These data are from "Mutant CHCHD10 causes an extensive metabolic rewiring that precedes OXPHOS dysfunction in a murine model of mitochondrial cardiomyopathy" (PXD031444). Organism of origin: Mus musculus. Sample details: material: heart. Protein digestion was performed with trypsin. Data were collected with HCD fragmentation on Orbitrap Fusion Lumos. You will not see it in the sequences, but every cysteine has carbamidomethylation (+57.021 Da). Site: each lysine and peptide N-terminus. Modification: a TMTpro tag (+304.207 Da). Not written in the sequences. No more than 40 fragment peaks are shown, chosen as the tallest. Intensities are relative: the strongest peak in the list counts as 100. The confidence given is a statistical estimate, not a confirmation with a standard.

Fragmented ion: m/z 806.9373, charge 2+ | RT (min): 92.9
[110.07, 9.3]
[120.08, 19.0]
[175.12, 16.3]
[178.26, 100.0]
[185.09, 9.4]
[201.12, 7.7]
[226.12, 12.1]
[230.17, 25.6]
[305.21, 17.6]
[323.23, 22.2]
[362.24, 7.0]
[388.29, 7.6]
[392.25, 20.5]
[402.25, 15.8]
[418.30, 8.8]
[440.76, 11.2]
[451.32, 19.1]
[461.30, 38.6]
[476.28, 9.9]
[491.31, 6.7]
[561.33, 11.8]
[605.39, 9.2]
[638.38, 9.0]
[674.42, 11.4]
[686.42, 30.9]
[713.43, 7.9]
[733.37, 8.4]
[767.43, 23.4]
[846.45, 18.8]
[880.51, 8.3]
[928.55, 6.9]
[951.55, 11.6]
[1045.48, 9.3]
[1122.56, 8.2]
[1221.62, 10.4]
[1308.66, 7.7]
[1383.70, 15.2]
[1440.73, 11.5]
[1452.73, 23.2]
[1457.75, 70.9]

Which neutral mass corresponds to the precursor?
In daltons, 1611.860, from (m/z − 1.00728) × 2.

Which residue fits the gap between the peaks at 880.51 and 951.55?
Difference 71.04, in line with alanine (A) (residue mass 71.04).

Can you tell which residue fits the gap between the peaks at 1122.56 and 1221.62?
The separation is 99.06, consistent with valine (V) at residue mass 99.07.

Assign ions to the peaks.
767.43 = b4, 392.25 = b1, 120.08 = imm F, 846.45 = y7, 305.21 = cleaved tag, 175.12 = y1, 402.25 = y3, 951.55 = b6, 1221.62 = y10, 638.38 = b3, 733.37 = y6, 880.51 = b5, 1122.56 = y9, 491.31 = b2

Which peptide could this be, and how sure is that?
SVFEIAMELNR
Confidence: 99%

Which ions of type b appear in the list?
b1, b2, b3, b4, b5 and b6.

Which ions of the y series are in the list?
y1, y3, y6, y7, y9 and y10.

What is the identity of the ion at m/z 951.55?
The peak at m/z 951.55 is the ion b6, which here means the first 6 residues (SVFEIA), charge 1+.